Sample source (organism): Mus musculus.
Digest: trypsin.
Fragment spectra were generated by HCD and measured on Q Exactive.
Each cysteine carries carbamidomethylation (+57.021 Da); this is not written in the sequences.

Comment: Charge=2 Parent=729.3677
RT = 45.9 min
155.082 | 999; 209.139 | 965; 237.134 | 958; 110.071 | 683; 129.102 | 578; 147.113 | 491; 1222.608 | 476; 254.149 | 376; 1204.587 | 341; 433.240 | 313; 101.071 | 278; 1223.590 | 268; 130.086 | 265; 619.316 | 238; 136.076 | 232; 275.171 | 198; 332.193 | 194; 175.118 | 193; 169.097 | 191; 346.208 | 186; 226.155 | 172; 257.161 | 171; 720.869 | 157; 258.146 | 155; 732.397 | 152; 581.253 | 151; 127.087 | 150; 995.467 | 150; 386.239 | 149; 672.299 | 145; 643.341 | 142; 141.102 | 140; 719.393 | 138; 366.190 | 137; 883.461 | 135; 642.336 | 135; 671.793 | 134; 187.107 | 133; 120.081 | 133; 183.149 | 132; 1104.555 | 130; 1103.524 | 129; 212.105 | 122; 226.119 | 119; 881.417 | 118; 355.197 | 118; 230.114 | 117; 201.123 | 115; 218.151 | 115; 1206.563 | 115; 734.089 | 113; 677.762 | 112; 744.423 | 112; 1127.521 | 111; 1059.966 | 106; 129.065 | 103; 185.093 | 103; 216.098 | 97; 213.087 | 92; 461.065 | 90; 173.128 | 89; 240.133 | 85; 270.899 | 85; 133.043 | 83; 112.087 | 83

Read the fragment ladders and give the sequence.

The uncharged mass of the precursor at m/z 729.3677 (2+) is 1456.721 Da.

y series, C-terminal end first, starting from the mass of water plus a proton (19.018):
y1 147.113: +128.095 = K
y2 275.171: +128.058 = Q
y3 346.208: +71.037 = A
y4 433.240: +87.032 = S
y5 619.316: +186.076 = W
y6 732.397: +113.081 = L/I
y(n) 1204.587: +472.190 = residues left unassigned
What remains between the final y ion and the whole peptide (MH+)? 253.14 = perhaps P + R (order unknown)

b series | from N-terminus | start H+ (1.007):
b2 155.082: +154.075 = perhaps G + P (order unknown)
b3 254.149: +99.067 = V
b4 355.197: +101.048 = T

From b 355.197, y 732.397 and the neutral mass: 371.14 = residues left unassigned

These steps get as far as <gap 154.075>VT<gap 371.14>LWSAQK, leaving the gaps open. Any L could be I.

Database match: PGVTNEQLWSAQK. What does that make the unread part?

154.075: PG, 154.074 by calculation
371.14: NEQ, 371.144 by calculation
Its calculated mass is 1456.731 Da, and the precursor gives 1456.721.

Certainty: confident, 99%
Peak labels:
ion	m/z
imm Q	101.071
a2	127.087
y1-18	129.102
y1-17	130.086
y1	147.113
b2	155.082
a3	226.155
b3	254.149
y2-18	257.161
y2-17	258.146
y2	275.171
y3	346.208
b4	355.197
y4	433.240
b6-17	581.253
y5	619.316
y6	732.397
y10	1204.587